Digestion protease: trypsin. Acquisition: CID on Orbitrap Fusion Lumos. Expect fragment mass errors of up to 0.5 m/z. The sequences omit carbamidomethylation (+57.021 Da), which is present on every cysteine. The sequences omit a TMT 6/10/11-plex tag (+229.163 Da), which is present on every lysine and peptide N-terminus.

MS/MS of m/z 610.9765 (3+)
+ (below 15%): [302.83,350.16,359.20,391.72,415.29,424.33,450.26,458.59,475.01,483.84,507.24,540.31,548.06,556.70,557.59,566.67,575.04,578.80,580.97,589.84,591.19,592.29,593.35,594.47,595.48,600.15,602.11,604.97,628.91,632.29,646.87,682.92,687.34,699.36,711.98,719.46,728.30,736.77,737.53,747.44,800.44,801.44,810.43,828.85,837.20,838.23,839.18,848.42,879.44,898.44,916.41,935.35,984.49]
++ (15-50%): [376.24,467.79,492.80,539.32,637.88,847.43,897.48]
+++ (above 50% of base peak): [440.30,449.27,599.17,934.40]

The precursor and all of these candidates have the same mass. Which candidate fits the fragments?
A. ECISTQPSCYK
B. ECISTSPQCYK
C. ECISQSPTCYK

Candidate C: ECISQSPTCYK. Series b and y, matched ions: 10 for A, 10 for B and 17 for C.

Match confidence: confident
Peaks accounted for:
- 376.24: y1 +K
- 539.32: y2 +Y
- 699.36: y3 +C
- 800.44: y4 +T
- 897.48: y5 +P
- 449.27: y5++
- 984.49: y6 +S
- 492.80: y6++
- 632.29: b3 +ECI
- 847.43: b5 +SQ
- 424.33: b5++
- 934.40: b6 +S
- 467.79: b6++
- 566.67: b8++ +PT
- 646.87: b9++ +C
- 879.44: y5-H2O
- 440.30: y5-H2O++
- 483.84: y6-H2O++
- 916.41: b6-H2O
- 637.88: b9-H2O++
- 719.46: b10-H2O++ or b4
- 604.97: precursor-H2O+++
- 540.31: y2 isotope
- 801.44: y4 isotope
- 848.42: b5 isotope
- 898.44: y5 isotope
- 935.35: b6 isotope